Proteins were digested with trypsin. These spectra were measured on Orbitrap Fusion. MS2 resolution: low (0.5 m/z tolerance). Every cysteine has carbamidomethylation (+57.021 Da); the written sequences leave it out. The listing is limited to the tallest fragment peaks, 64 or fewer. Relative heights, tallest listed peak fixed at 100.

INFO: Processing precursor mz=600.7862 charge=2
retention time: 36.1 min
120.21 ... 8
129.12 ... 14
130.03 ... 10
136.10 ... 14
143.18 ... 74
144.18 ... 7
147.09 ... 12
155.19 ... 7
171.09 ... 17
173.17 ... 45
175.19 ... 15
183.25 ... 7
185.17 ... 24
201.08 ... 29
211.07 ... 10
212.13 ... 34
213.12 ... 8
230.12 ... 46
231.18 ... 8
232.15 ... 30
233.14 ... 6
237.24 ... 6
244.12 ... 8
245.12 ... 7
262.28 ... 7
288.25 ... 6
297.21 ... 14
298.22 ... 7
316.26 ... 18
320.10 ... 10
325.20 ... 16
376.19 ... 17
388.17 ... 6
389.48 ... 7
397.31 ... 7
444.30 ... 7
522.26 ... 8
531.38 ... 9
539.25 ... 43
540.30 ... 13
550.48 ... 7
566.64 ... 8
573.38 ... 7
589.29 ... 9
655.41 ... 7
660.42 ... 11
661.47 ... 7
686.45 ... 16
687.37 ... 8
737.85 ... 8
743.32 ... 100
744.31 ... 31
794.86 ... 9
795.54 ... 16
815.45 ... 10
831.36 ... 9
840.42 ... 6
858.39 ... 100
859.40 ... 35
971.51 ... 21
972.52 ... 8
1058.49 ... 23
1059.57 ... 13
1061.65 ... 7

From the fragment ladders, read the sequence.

From precursor m/z 600.7862 and charge 2+, the neutral mass comes to 1199.558 Da.

Starting from water plus a proton (19.018), the y series reads from the C-terminus:
y1 175.19: +156.17 = R
y2 262.28: +87.09 = S
y3 376.19: +113.91 = N
y4 539.25: +163.06 = Y
y5 686.45: +147.20 = F
y6 743.32: +56.87 = G
y7 858.39: +115.07 = D
y8 971.51: +113.12 = L/I
y9 1058.49: +86.98 = S
The gap from the last y ion to the whole peptide (MH+) is 142.08, which corresponds to a mass that would fit A + A

From the N-terminus, the b series, with one proton (1.007) as its origin:
b2 143.18: +142.17 = a mass that would fit A + A
b3 230.12: +86.94 = S

That gives <gap 142.17>SLDGFYNSR; these steps do not settle the rest. L is written for L/I.

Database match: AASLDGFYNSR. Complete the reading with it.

AA accounts for the 142.17 gap (calc. 142.074).
The peptide's calculated mass is 1199.557 Da.

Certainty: confident
Matched peaks: 175.19 is y1, 262.28 is y2, 376.19 is y3, 539.25 is y4, 686.45 is y5, 743.32 is y6, 858.39 is y7, 971.51 is y8, 1058.49 is y9, 143.18 is b2, 230.12 is b3, 244.12 is y2-H2O, 522.26 is y4-NH3, 840.42 is y7-H2O, 212.13 is b3-H2O, 325.20 is b4-H2O, 120.21 is imm F, 136.10 is imm Y, 540.30 is y4 isotope, 687.37 is y5 isotope, 744.31 is y6 isotope, 859.40 is y7 isotope, 972.52 is y8 isotope, 1059.57 is y9 isotope